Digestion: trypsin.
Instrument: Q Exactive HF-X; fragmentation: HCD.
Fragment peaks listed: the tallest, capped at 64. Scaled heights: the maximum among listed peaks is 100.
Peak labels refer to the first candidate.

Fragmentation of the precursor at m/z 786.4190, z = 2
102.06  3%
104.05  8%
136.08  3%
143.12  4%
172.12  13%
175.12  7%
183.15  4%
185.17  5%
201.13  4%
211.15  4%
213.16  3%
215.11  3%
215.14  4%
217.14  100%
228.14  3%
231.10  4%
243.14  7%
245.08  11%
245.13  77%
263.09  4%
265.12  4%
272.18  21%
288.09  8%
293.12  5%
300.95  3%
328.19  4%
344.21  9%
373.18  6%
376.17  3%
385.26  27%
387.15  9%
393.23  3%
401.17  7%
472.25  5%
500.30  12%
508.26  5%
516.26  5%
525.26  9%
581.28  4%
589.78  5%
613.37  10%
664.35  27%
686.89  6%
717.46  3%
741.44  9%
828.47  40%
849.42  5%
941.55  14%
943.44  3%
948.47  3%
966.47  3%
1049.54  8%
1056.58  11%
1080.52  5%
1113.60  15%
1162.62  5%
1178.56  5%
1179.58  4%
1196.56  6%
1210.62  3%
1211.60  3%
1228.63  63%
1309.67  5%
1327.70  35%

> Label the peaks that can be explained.
ion	m/z
imm(M)	104.05
y1	175.12
int. LP-CO	183.15
int. IV-CO	185.17
int. IS	201.13
int. LP	211.15
int. IV	213.16
int. VN[Deamidated]	215.11
a2	217.14
b2	245.13
y2	272.18
int. N[Deamidated]GD	288.09
int. IVN[Deamidated]	328.19
b3	344.21
int. GDIS	373.18
y3	385.26
int. VN[Deamidated]GD	387.15
int. N[Deamidated]GDI	401.17
b5	516.26
y5	613.37
y12++	664.35
y6	741.44
y7	828.47
y8	941.55
y9	1056.58
y10	1113.60
y11-H2O	1210.62
y11-NH3	1211.60
y11	1228.63
y12	1327.70

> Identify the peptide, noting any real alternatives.
MIVN[Deamidated]GDISQIDLPR [99%]

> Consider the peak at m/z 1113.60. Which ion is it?
Ion y10 is the peak at m/z 1113.60: the last 10 residues (GDISQIDLPR), charge 1+.

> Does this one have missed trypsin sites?
None.